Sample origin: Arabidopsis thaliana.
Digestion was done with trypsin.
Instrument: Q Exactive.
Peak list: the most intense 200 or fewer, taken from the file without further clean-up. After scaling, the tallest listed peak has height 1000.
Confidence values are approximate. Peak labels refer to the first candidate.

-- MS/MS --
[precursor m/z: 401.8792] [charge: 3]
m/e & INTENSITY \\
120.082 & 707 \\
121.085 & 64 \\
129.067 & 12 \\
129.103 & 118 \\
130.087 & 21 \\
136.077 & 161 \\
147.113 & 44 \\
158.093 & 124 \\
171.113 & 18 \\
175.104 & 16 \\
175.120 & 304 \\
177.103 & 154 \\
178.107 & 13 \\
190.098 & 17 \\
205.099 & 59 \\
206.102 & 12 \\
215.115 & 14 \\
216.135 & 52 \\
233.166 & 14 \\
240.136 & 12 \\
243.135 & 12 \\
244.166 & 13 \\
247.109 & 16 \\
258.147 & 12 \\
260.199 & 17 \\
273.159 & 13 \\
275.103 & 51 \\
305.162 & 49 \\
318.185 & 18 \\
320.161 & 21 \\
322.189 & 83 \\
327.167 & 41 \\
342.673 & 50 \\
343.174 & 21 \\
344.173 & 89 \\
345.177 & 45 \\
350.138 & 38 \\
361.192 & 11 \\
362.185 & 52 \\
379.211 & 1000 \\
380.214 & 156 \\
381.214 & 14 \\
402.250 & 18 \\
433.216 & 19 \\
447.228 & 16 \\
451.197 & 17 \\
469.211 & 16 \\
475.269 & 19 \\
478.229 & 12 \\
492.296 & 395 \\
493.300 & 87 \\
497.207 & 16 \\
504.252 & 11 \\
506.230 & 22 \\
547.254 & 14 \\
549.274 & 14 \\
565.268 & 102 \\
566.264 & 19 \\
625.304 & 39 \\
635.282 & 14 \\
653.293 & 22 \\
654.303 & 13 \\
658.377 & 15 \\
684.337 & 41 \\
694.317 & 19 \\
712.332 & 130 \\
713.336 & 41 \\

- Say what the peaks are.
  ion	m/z
y1 +R	175.120
y2 +F	322.189
y3 +G	379.211
y4 +L	492.296
b2 +SK	216.135
b5 +EYG	565.268
b6 +F	712.332
y1-NH3	158.093
y2-NH3	305.162
y3-NH3	362.185
y4-NH3	475.269
b3-H2O	327.167
b5-H2O	547.254
b6-H2O	694.317
a6	684.337
int(LG)	171.113
int(GF-CO)	177.103
int(GF)	205.099
int(KE-H2O)	240.136
int(KE)	258.147
int(GFL)	318.185
int(EYG)	350.138
int(KEYG)	478.229
int(EYGF)	497.207
imm(F)	120.082
imm(Y)	136.077
imm(F) isotope	121.085
int(GF-CO) isotope	178.107
int(GF) isotope	206.102
y3 isotope	380.214
y3 2nd isotope	381.214
y4 isotope	493.300
b6 isotope	713.336

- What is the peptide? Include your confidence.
  SKEYGFLGFR
Assignment confidence: very high, 99%
Competing matches: n/a

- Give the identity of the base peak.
  The peak at m/z 379.211 is assigned to y3, which represents the last 3 residues (GFR), charge 1+.